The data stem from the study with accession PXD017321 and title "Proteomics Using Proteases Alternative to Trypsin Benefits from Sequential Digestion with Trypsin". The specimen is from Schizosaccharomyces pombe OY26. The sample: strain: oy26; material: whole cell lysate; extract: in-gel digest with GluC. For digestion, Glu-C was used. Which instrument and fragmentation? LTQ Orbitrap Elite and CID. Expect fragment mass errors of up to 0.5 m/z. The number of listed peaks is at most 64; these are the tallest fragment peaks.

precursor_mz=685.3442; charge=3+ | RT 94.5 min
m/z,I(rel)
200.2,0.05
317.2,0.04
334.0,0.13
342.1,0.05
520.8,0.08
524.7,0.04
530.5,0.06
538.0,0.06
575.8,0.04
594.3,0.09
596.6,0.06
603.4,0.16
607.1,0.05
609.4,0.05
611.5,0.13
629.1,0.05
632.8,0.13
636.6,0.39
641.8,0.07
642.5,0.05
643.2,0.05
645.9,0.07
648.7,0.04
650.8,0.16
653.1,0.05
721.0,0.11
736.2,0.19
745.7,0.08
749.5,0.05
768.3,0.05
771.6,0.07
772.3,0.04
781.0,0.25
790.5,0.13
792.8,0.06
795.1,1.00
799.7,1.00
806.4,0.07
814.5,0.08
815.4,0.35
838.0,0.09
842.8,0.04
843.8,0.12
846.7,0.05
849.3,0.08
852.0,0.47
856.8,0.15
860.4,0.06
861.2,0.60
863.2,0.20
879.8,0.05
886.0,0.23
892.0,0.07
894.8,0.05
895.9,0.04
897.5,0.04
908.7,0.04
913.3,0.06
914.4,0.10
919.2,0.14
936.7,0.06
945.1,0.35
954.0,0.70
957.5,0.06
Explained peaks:
334.0  y2
594.3  b12-H2O++
603.4  b12++
650.8  b13-H2O++
736.2  y6
781.0  b16++
814.5  y15++
849.3  y7
852.0  b17-H2O++
861.2  b17++
914.4  y17++
919.2  b9
945.1  b18-H2O++
954.0  b18++
Best candidate: IISIHVGQAGTQIGNAC(+57.02)WE - 0.98
Mass error: +2.8 ppm
Matched intensity: 37%
From protein: Tubulin alpha-2 chain (tub1, P04689)
Position in protein: 4-22
Precursor neutral mass: 2053.011 Da
Residues whose order the peaks leave open: S3-I4, H5-A9, G10-Q12, G14-A16